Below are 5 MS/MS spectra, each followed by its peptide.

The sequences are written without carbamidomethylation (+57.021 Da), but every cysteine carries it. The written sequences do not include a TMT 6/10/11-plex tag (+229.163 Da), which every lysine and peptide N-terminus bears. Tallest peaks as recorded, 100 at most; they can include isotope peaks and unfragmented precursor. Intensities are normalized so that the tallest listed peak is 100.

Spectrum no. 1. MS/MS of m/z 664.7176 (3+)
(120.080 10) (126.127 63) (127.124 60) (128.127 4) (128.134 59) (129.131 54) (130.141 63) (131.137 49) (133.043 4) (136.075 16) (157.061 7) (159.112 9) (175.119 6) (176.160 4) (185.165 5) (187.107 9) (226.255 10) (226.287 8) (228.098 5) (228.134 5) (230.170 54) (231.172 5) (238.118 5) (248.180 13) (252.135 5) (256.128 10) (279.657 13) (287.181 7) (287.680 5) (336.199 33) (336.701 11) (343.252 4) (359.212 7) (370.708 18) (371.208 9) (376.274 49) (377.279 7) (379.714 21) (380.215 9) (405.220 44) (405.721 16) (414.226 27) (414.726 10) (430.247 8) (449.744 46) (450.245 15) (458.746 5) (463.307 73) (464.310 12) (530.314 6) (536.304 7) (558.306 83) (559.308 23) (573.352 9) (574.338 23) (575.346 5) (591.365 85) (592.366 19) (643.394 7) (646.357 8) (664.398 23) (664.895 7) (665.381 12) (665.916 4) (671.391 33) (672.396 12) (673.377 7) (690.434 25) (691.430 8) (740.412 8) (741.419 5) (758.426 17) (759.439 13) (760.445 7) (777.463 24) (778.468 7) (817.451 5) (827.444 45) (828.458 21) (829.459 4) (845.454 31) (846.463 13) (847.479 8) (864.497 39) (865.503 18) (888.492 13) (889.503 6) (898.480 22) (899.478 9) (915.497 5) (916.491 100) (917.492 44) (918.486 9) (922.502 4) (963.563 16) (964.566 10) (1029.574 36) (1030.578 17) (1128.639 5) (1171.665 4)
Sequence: EAQISSAIVSSVQSK (confidence 99%)
Peak annotations:
reporter ion 126.127
reporter ion 127.124
reporter ion 128.127
reporter ion 128.134
reporter ion 129.131
reporter ion 130.141
reporter ion 131.137
internal-VS-28 159.112
internal-VS 187.107
internal-VQ 228.134
intact tag 230.170
intact tag+i 231.172
y3-18^2 287.181
y3-18^2+i 287.680
b1 359.212
y1 376.274
y1+i 377.279
b2 430.247
y2 463.307
y2+i 464.310
a3 530.314
b3 558.306
b3+i 559.308
y3-18 573.352
y3 591.365
y3+i 592.366
a4 643.394
b4 671.391
b4+i 672.396
y4 690.434
b5-18 740.412
b5-18+i 741.419
b5 758.426
y5 777.463
y5+i 778.468
b6-18 827.444
b6 845.454
b6+i 846.463
y6 864.497
y6+i 865.503
a7 888.492
a7+i 889.503
b7-18 898.480
b7-18+i 899.478
b7 916.491
b7+i 917.492
y7 963.563
y7+i 964.566
b8 1029.574
b8+i 1030.578
b9 1128.639

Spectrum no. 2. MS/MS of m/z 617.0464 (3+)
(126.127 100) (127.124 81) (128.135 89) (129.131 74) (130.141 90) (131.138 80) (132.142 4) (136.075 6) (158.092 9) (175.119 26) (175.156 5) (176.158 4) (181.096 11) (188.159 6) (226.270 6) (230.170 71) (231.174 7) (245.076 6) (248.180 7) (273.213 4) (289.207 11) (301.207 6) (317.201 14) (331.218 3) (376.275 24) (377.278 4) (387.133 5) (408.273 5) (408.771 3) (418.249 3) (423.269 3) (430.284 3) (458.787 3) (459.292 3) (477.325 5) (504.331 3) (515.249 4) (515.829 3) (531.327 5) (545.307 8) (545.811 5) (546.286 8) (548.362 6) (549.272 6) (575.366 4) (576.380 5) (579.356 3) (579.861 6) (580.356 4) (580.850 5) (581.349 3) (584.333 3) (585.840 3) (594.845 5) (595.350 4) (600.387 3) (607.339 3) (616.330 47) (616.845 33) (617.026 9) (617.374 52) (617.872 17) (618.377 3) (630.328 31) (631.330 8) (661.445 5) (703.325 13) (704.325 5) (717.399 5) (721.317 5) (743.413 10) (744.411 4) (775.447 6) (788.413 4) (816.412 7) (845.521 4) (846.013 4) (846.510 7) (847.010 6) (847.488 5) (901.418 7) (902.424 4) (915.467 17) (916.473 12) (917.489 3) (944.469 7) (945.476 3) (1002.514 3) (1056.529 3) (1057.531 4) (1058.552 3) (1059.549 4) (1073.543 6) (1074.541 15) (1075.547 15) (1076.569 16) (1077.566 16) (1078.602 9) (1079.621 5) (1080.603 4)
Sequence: LKDCNVIATK (confidence 90%)
Peak annotations:
reporter ion 126.127
reporter ion 127.124
reporter ion 128.135
reporter ion 129.131
reporter ion 130.141
reporter ion 131.138
reporter ion+i 132.142
intact tag 230.170
intact tag+i 231.174
y1 376.275
y1+i 377.278
b3^2 408.273
b3^2+i 408.771
y2 477.325
y3-17 531.327
b5^2 545.307
b5^2+i 545.811
y3 548.362
b6-18^2 585.840
b6^2 594.845
b6^2+i 595.350
y4 661.445

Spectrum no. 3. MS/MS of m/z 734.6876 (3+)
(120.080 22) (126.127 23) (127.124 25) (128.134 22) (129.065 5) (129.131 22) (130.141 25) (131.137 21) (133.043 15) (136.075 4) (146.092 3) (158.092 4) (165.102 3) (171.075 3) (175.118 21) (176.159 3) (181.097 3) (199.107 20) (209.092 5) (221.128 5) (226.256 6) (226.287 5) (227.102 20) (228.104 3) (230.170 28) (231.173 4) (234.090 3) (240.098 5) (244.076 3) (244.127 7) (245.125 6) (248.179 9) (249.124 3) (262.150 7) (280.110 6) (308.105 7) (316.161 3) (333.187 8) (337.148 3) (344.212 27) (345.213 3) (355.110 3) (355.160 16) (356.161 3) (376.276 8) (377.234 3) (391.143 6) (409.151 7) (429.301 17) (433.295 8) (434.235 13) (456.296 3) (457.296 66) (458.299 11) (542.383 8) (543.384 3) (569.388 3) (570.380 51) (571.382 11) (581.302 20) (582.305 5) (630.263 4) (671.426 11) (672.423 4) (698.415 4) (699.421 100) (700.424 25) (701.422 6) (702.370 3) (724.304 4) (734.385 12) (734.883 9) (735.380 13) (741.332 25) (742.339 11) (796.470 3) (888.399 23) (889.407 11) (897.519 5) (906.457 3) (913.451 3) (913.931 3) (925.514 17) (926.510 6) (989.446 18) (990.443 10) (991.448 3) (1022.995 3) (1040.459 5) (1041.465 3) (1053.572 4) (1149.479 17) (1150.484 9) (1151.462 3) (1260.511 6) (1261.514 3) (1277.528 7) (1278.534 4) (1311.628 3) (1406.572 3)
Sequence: NLIEPEQCTFCFTASR (confidence 99%)
Peak annotations:
imm(F) 120.080
reporter ion 126.127
reporter ion 127.124
reporter ion 128.134
reporter ion 129.131
reporter ion 130.141
reporter ion 131.137
imm(C(cam)) 133.043
y1-17 158.092
y1 175.118
internal-EP-28 199.107
internal-EP-18 209.092
internal-TF-28 221.128
internal-EP 227.102
internal-EP+i 228.104
intact tag 230.170
intact tag+i 231.173
y2-17 245.125
internal-TF 249.124
y2 262.150
internal-FC-28 280.110
internal-FC 308.105
y3-17 316.161
y3 333.187
internal-PEQ-18 337.148
b1 344.212
b1+i 345.213
internal-PEQ 355.160
internal-PEQ+i 356.161
internal-CTF-18 391.143
internal-CTF 409.151
a2 429.301
y4 434.235
b2 457.296
b2+i 458.299
a3 542.383
a3+i 543.384
b3 570.380
b3+i 571.382
y5 581.302
y5+i 582.305
y10-18^2 630.263
a4 671.426
b4 699.421
b4+i 700.424
b4+2i 701.422
y6-17 724.304
y6 741.332
y6+i 742.339
b5 796.470
y7 888.399
y7+i 889.407
a6 897.519
b6 925.514
b6+i 926.510
y8 989.446
y8+i 990.443
y8+2i 991.448
b7 1053.572
y9 1149.479
y9+i 1150.484
y10-17 1260.511
y10-17+i 1261.514
y10 1277.528
y10+i 1278.534
y11 1406.572

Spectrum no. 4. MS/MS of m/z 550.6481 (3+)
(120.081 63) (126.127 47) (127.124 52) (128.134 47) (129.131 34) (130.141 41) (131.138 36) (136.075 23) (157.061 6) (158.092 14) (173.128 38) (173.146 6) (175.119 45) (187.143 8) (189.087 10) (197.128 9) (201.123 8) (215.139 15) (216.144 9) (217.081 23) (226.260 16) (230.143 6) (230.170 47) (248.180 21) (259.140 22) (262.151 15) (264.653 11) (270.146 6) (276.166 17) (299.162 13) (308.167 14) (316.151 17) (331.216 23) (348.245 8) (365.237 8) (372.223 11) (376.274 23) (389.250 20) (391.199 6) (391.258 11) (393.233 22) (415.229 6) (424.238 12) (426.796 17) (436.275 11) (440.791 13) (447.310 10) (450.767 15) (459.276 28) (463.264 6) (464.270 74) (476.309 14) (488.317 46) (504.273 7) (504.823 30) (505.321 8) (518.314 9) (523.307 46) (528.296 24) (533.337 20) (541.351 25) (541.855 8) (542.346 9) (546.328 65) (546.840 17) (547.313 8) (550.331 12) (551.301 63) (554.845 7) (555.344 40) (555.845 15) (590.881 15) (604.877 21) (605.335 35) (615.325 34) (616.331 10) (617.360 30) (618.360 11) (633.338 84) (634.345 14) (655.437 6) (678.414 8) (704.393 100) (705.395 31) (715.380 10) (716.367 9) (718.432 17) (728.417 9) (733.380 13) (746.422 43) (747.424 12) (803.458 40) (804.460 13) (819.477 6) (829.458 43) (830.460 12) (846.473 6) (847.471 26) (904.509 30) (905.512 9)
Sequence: TQSSLTVSEVLTR (confidence 99%)
Peak annotations:
reporter ion 126.127
reporter ion 127.124
reporter ion 128.134
reporter ion 129.131
reporter ion 130.141
reporter ion 131.138
y1-17 158.092
y1 175.119
intact tag 230.170
y2-17 259.140
y2 276.166
internal-VSE 316.151
b1 331.216
y3-17 372.223
y3 389.250
y7-18^2 393.233
b2 459.276
y4 488.317
a3 518.314
b3-18 528.296
b4-18 615.325
b4-18+i 616.331
y5 617.360
y5+i 618.360
b4 633.338
b4+i 634.345
y6 704.393
y6+i 705.395
a5 718.432
b5-18 728.417
b5 746.422
b5+i 747.424
y7 803.458
y7+i 804.460
a6 819.477
b6-18 829.458
b6-18+i 830.460
b6 847.471
y8 904.509
y8+i 905.512

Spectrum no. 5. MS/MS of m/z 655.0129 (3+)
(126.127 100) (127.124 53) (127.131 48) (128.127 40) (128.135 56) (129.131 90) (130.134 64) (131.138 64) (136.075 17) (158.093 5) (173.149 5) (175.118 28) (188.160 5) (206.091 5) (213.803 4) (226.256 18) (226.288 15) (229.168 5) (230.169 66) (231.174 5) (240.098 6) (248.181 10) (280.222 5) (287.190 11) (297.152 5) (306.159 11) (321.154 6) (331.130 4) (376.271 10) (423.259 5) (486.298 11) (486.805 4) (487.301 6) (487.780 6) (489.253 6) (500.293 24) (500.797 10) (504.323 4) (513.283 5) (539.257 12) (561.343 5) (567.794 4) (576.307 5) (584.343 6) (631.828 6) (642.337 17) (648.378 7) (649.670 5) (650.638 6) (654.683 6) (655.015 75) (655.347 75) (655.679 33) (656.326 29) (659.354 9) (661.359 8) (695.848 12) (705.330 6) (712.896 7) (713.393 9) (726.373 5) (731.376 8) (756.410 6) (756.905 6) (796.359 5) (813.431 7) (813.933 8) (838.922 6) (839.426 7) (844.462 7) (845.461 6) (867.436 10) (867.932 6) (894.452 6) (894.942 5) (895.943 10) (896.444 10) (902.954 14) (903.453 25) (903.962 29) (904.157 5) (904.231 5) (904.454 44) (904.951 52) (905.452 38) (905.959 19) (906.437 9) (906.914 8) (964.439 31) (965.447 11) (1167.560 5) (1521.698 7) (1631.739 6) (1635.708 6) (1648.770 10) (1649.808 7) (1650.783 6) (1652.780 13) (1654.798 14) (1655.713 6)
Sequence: GPEEKPAQESNYR (confidence 99%)
Peak annotations:
reporter ion 126.127
reporter ion 127.124
reporter ion 127.131
reporter ion 128.127
reporter ion 128.135
reporter ion 129.131
reporter ion 130.134
reporter ion 131.138
imm(Y) 136.075
y1-17 158.093
y1 175.118
intact tag 230.169
intact tag+i 231.174
b1 287.190
y2-17 321.154
b5^2 500.293
b5^2+i 500.797
b3 513.283
y4 539.257
b7^2 584.343
b4 642.337
b8^2 648.378
parent^3 655.015
parent^3+i 655.347
parent^3+2i 655.679
y9^2 661.359
b9^2 712.896
b9^2+i 713.393
b10^2 756.410
b10^2+i 756.905
y6 796.359
b11^2 813.431
b11^2+i 813.933
y12^2 838.922
y12^2+i 839.426
y8 964.439
y8+i 965.447

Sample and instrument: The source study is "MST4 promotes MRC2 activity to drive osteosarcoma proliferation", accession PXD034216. Source organism: Homo sapiens. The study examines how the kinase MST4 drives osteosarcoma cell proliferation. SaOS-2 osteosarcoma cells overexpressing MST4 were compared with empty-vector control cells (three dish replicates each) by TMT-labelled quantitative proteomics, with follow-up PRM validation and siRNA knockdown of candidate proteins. Cell pellets lysed in SDT buffer, FASP trypsin digestion, TMT 6-plex labelling, high-pH reverse-phase fractionation, nanoLC C18 separation, Orbitrap data-dependent top10 HCD acquisition in positive mode. Conditions of this sample: strain: SaOS-2; material: osteosarcoma cells; tmt mix: MST4 overexpression and empty vector control, three replicates each. Protease used: trypsin. Which instrument and fragmentation? Orbitrap Fusion and HCD.